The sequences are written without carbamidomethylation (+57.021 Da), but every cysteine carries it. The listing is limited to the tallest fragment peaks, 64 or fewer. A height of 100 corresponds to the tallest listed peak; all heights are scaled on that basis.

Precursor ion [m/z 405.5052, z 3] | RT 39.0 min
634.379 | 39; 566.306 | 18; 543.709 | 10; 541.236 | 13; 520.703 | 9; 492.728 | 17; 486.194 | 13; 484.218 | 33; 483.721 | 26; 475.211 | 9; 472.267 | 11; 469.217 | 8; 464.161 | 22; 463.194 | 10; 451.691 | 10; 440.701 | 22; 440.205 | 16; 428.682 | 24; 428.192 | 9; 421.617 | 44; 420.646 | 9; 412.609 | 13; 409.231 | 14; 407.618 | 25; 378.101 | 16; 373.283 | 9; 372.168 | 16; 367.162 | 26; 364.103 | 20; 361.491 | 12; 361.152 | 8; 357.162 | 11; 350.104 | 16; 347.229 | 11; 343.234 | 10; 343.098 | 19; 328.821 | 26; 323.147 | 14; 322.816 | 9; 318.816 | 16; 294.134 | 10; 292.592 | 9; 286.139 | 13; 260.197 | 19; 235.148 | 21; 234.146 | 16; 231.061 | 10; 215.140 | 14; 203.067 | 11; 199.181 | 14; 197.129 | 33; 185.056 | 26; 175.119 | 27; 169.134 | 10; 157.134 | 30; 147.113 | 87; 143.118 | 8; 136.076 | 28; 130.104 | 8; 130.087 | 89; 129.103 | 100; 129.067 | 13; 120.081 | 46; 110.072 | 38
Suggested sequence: DDSHGYELIK, carrying a calcium ion in place of two protons (+37.947 Da) at an undetermined site - 0.40; else anything else - 0.60
Measured neutral mass: 1213.494 Da
Matched peaks:
634.379 | 39 [none]; 566.306 | 18 [none]; 543.709 | 10 [none]; 541.236 | 13 [y9-18^2]; 520.703 | 9 [none]; 492.728 | 17 [y8^2]; 486.194 | 13 [none]; 484.218 | 33 [y8-17^2]; 483.721 | 26 [y8-18^2]; 475.211 | 9 [none]; 472.267 | 11 [none]; 469.217 | 8 [none]; 464.161 | 22 [none]; 463.194 | 10 [none]; 451.691 | 10 [none]; 440.701 | 22 [y7-17^2]; 440.205 | 16 [y7-18^2]; 428.682 | 24 [none]; 428.192 | 9 [none]; 421.617 | 44 [b7^2]; 420.646 | 9 [none]; 412.609 | 13 [b7-18^2]; 409.231 | 14 [none]; 407.618 | 25 [none]; 378.101 | 16 [none]; 373.283 | 9 [y3]; 372.168 | 16 [y6-17^2]; 367.162 | 26 [y9^3]; 364.103 | 20 [none]; 361.491 | 12 [none]; 361.152 | 8 [none]; 357.162 | 11 [none]; 350.104 | 16 [none]; 347.229 | 11 [none]; 343.234 | 10 [none]; 343.098 | 19 [none]; 328.821 | 26 [y8^3]; 323.147 | 14 [none]; 322.816 | 9 [none]; 318.816 | 16 [none]; 294.134 | 10 [none]; 292.592 | 9 [none]; 286.139 | 13 [none]; 260.197 | 19 [y2]; 235.148 | 21 [none]; 234.146 | 16 [none]; 231.061 | 10 [b2]; 215.140 | 14 [none]; 203.067 | 11 [a2]; 199.181 | 14 [none]; 197.129 | 33 [none]; 185.056 | 26 [none]; 175.119 | 27 [none]; 169.134 | 10 [none]; 157.134 | 30 [none]; 147.113 | 87 [y1]; 143.118 | 8 [none]; 136.076 | 28 [Y immonium]; 130.104 | 8 [y1-18 iso1]; 130.087 | 89 [y1-17]; 129.103 | 100 [y1-18]; 129.067 | 13 [none]; 120.081 | 46 [none]; 110.072 | 38 [H immonium]

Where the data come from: The protease used was trypsin. Instrument = Q Exactive HF; fragmentation = HCD.